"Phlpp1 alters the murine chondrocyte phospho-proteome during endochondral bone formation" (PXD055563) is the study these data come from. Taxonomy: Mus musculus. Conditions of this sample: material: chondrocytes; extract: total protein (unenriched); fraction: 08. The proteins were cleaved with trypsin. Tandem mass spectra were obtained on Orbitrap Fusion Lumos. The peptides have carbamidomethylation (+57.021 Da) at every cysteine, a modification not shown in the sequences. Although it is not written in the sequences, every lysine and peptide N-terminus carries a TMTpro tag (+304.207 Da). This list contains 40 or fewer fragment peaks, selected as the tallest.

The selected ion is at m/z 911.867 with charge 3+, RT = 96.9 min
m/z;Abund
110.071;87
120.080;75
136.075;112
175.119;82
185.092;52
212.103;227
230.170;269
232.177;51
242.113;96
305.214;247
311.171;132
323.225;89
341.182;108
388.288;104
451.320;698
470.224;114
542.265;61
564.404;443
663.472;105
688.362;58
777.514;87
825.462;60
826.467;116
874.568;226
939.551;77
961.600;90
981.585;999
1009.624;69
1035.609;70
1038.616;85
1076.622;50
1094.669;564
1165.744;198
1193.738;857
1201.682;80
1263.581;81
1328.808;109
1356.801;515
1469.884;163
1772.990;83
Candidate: KEDLVYLTSDSPNVLK (0.99)
Mods: only the fixed ones; Elemental formula: C105[13C]21H208N22[15N]6O37; Calculated monoisotopic mass: 2732.5782 Da; Matched intensity: 76%; Protein: tRNA methyltransferase 10 homolog A (Trmt10a, Q8C1Z8); Neutral mass: 2732.579 Da; Order not fixed by the main ion series: K1-D3, T8-S9
Explained peaks: immonium Y at 136.075; int SP at 185.092; int PN at 212.103; cleaved tag at 305.214; int PNV at 311.171; y1 at 451.320; y2 at 564.404; y3 at 663.472; y4 at 777.514; y5 at 874.568; y6 at 961.600; b3 at 981.585; y7 at 1076.622; b4 at 1094.669; a5 at 1165.744; b5 at 1193.738; a6 at 1328.808; b6 at 1356.801; b7 at 1469.884; b10 at 1772.990